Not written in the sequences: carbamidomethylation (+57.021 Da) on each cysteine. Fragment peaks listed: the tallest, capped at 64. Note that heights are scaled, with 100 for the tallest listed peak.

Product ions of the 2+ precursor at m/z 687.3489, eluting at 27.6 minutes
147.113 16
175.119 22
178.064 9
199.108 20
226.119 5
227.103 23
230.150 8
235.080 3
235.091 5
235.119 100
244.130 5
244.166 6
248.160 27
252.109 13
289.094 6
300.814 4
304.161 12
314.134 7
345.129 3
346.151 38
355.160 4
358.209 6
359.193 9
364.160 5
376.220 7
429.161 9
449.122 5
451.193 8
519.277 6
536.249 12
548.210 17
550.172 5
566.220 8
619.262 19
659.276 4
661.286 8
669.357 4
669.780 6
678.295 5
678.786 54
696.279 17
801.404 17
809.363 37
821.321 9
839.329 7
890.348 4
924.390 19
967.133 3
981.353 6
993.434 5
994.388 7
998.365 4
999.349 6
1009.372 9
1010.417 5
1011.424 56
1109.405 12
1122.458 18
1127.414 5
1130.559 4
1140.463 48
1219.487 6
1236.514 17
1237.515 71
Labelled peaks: 147.113 y1 +K, 519.277 y5, 801.404 y8 +PGQ, 1130.559 y11 +TVE, 244.130 b2 +DK, 226.119 b2-H2O, 227.103 b2-NH3
Call: DKTVEPGQPSTSK (confidence 85%)
Molecular formula: C57H96N16O23 | Monoisotopic mass: 1372.6834 Da | Explained intensity: 8% | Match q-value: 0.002 | Measured neutral mass: 1372.683 Da

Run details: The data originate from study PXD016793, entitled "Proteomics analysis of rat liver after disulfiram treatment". Source species: Rattus norvegicus. Sample conditions: strain: Sprague-Dawley; material: liver; treatment: none (standard diet alone); dose: 0 mg/kg body weight; medium: standard diet; time: 12 weeks. Enzyme used for proteolysis: trypsin. MS2 spectra: HCD, acquired on Q Exactive.